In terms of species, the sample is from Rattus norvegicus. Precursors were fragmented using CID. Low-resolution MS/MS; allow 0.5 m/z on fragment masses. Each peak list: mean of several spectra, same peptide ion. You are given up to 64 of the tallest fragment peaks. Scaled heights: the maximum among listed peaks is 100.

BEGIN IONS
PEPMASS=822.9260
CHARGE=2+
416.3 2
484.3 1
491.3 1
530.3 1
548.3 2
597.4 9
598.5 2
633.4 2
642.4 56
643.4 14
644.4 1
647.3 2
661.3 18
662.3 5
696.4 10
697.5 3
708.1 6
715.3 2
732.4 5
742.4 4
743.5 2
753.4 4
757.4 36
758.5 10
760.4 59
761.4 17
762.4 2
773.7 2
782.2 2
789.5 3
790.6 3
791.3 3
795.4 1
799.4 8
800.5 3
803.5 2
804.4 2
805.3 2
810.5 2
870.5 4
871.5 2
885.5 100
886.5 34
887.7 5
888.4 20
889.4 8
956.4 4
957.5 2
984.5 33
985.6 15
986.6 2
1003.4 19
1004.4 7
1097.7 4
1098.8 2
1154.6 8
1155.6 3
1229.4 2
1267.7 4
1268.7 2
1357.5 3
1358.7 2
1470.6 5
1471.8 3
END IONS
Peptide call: VMM(+15.99)LGLVGADPEQLR, 0.85 / VM(+15.99)MLGLVGADPEQLR, 0.10
PTMs: oxidation on M3; Formula: C70H121N19O22S2; Intensity explained: 85%; Cleavages seen: 11 of 14; Residues the ladder does not order: V1-M2, G8-A9, P11-E12
Interpreted peaks for the leading candidate: 416.3 = y3 | 548.3 = b5 | 642.4 = y5 | 661.3 = b6 | 662.3 = b6 13C | 708.1 = y13^2 | 732.4 = a7 | 742.4 = b7-18 | 743.5 = b7-18 13C | 757.4 = y6 | 758.5 = y6 13C | 760.4 = b7 | 761.4 = b7 13C | 789.5 = a8 | 799.4 = b8-18 | 800.5 = b8-18 13C | 870.5 = b9-18 | 871.5 = b9-18 13C | 885.5 = y8 | 886.5 = y8 13C | 888.4 = b9 | 889.4 = b9 13C | 984.5 = y9 | 985.6 = y9 13C | 1003.4 = b10 | 1004.4 = b10 13C | 1097.7 = y10 | 1098.8 = y10 13C | 1154.6 = y11 | 1155.6 = y11 13C | 1229.4 = b12 | 1267.7 = y12 | 1268.7 = y12 13C | 1357.5 = b13 | 1358.7 = b13 13C | 1470.6 = b14